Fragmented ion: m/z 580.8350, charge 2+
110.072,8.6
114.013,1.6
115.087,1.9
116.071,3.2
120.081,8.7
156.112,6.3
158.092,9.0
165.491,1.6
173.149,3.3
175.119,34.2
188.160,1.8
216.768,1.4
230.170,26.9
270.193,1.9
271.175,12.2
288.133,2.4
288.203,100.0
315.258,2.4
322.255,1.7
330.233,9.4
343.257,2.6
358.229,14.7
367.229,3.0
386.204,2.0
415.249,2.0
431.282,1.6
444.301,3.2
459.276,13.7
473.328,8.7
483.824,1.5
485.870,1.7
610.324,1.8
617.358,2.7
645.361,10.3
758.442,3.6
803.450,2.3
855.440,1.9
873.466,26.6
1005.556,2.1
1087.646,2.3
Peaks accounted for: [(158.092, "y1-NH3"), (175.119, "y1"), (230.170, "tag ion"), (270.193, "y2-H2O"), (271.175, "y2-NH3"), (288.133, "internal TW"), (288.203, "y2"), (330.233, "a1"), (358.229, "b1"), (386.204, "y3-NH3"), (431.282, "a2"), (459.276, "b2"), (617.358, "a3"), (645.361, "b3"), (758.442, "b4"), (803.450, "y6"), (873.466, "b5")]
Proposed sequence: [+229.1629]-QTWLDLR [99%]
Monoisotopic mass: 1159.6552 Da | Precursor mass error: +0.2 ppm | Bonds covered: 6 of 6

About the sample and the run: Species of origin: Homo sapiens. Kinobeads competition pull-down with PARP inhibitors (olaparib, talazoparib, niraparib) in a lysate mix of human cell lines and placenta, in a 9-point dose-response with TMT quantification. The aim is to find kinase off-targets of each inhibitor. Conditions of this sample: material: lysate mix of HEK293, K-562, HepG2 cells and placenta; method: kinobeads pull-down, TMT labelled. Proteins were subjected to digestion with trypsin.